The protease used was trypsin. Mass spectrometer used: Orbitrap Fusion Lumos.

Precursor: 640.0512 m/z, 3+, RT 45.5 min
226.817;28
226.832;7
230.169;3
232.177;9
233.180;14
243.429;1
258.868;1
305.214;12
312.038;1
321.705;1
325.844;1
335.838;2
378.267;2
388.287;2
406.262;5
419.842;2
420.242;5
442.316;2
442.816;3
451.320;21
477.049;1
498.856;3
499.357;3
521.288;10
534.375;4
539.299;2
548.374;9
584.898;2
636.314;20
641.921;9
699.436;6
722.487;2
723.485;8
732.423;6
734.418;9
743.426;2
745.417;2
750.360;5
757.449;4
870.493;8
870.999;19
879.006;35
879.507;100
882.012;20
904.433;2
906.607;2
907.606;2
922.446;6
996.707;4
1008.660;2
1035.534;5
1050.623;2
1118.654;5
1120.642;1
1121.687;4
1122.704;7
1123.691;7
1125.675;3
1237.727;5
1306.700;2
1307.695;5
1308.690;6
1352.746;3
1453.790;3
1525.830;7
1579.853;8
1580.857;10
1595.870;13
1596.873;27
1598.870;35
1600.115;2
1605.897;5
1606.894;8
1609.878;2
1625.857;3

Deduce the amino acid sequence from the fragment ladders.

The precursor m/z of 640.0512 at charge 3+ translates to a neutral mass of 1917.132 Da.

b series (read from the N-terminus; start 1.007, a proton):
b1 406.262: +405.255 = T with the terminal +304.21
b2 521.288: +115.026 = D
b3 636.314: +115.026 = perhaps D
b4 750.360: +114.046 = N
b6 922.446: +172.086 = a gap that fits A + T (order open)
b7 1035.534: +113.088 = L/I
From the last b ion to the whole peptide (MH+ - H2O): 864.59 = perhaps K(+304.21) + K(+304.21)

From these steps alone: (+304.21)-TD<gap 115.026>N<gap 172.086>L<gap 864.59>. Leu and Ile weigh the same, so both are written L.

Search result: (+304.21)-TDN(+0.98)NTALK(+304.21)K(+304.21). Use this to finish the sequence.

115.026 = N(+0.98) (calculated 115.027)
172.086 = TA (calculated 172.085)
864.59 = K(+304.21)K(+304.21) (calculated 864.604)
Total: 1917.135 Da calculated, 1917.132 Da from the precursor.

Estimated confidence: almost certain, 99%
Assignments: 451.320 = y1+; 442.316 = y2++; 996.707 = y3+; 498.856 = y3++; 534.375 = y4++; 584.898 = y5++; 641.921 = y6++; 699.436 = y7++; 406.262 = b1+; 521.288 = b2+; 636.314 = b3+; 750.360 = b4+; 922.446 = b6+; 1035.534 = b7+; 734.418 = b8++; 904.433 = b6-H2O+; 378.267 = a1+; 305.214 = intact tag; 499.357 = y3++ isotope